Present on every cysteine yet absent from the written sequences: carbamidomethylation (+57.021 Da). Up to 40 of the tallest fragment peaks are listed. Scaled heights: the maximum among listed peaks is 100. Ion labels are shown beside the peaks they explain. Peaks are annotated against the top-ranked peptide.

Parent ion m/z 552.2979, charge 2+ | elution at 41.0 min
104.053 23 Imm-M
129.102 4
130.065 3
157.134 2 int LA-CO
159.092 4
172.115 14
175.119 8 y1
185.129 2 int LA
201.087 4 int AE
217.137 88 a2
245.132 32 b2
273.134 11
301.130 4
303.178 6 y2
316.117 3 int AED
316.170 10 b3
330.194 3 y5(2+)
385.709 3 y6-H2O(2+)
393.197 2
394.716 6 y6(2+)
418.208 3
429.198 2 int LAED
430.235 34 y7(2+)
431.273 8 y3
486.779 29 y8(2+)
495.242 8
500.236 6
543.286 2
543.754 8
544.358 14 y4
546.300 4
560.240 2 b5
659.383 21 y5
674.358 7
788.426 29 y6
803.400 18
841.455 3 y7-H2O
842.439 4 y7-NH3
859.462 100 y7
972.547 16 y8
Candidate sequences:
1) MLAEDLKQR	near certain
Modifications: none
Molecular formula: C46H82N14O15S
Calculated mass: 1102.5805 Da
Backbone bonds with an ion: 8 of 8
Precursor neutral mass: 1102.581 Da

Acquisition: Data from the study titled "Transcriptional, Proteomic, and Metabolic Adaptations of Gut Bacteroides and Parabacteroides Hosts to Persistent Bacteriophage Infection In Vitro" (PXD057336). The proteins had been digested by trypsin. MS instrument: Orbitrap Exploris 480 | fragmentation: HCD.